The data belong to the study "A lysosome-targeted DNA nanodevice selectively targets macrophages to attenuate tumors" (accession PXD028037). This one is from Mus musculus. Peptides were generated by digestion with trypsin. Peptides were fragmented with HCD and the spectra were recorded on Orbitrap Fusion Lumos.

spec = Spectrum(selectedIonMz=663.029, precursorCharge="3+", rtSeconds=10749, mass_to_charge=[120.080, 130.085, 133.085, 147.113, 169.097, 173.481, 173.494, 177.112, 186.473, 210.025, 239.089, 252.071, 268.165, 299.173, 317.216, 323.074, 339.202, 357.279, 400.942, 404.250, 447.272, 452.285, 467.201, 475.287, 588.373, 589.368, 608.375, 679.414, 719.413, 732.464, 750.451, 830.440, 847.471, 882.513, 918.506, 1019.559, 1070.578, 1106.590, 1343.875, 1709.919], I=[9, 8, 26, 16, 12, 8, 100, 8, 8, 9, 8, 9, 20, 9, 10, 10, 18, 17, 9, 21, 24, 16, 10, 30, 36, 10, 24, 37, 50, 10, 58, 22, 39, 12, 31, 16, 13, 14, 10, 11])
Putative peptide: APVAIGVAAMSTAQMLASGLK (99%)
Mods: none
Molecular formula: C86H151N23O26S2
Calculated monoisotopic mass: 1986.0642 Da
Share of listed intensity explained: 60%
Bond coverage: 17 of 20
Taxon: Mus musculus
Interpreted peaks:
* 130.085 = y1-NH3
* 147.113 = y1
* 169.097 = b2
* 268.165 = b3
* 299.173 = internal GVAA
* 317.216 = y3
* 339.202 = b4
* 404.250 = y4
* 452.285 = b5
* 475.287 = y5
* 588.373 = y6
* 608.375 = b7
* 679.414 = b8
* 719.413 = y7
* 750.451 = b9
* 830.440 = y8-NH3
* 847.471 = y8
* 918.506 = y9
* 1019.559 = y10
* 1106.590 = y11